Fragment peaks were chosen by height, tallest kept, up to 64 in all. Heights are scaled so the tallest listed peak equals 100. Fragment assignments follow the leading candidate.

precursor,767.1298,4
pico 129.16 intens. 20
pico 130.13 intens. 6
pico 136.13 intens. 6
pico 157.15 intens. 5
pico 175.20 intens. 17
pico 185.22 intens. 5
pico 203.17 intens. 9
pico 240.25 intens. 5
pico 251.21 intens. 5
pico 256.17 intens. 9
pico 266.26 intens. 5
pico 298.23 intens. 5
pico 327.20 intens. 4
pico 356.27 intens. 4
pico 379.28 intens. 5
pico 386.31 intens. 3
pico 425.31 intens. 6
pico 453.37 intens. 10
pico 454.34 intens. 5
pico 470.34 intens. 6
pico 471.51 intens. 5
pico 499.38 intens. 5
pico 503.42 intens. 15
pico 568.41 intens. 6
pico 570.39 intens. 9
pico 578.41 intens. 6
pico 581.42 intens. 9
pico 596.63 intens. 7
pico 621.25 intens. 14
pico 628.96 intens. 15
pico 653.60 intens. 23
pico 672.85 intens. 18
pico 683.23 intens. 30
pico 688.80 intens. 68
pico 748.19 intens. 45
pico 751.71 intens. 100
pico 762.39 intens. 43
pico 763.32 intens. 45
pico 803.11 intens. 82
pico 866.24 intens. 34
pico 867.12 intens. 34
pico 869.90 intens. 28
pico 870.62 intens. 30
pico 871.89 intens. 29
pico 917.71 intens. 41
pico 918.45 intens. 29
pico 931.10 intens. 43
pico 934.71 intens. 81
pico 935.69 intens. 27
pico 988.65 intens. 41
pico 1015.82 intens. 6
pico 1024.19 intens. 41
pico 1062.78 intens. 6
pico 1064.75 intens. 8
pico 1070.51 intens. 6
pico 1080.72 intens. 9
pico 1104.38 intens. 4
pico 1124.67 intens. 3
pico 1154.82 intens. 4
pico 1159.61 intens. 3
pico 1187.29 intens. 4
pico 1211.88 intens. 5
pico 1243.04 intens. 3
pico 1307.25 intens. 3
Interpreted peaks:
175.20: y1
503.42: y4
748.19: y13(2+)
869.90: y15(2+)
934.71: y16(2+)
1062.78: y18(2+)
1243.04: y21(2+)
1307.25: y22(2+)
917.71: y23(3+)
203.17: b2
453.37: b4
581.42: b5
1070.51: b9
931.10: b24(3+)
157.15: y1-18
185.22: b2-18
298.23: b3-18
425.31: a4
136.13: Y immonium
Likeliest peptide: TTIHQLTM(ox)QKEEDTSGYRAQIDNLTR - almost certain
PTMs: oxidation on M8
Calculated mass: 3064.4884 Da
Mass error: +0.6 ppm
Explained intensity: 28%
Bonds covered: 12 of 25
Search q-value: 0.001
Source protein: Desmoplakin (DSP, P15924)
Protein positions: 1375-1400
Protein's organism: Homo sapiens

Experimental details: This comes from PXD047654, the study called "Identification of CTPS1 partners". The sample under study is from Homo sapiens. Sample conditions: strain: HEK293T; material: cells; extract: GFP-Trap immunoprecipitate, on-bead tryptic digest. Enzyme: trypsin. MS instrument: Orbitrap Fusion | fragmentation: HCD. Low-resolution MS/MS; allow 0.5 m/z on fragment masses.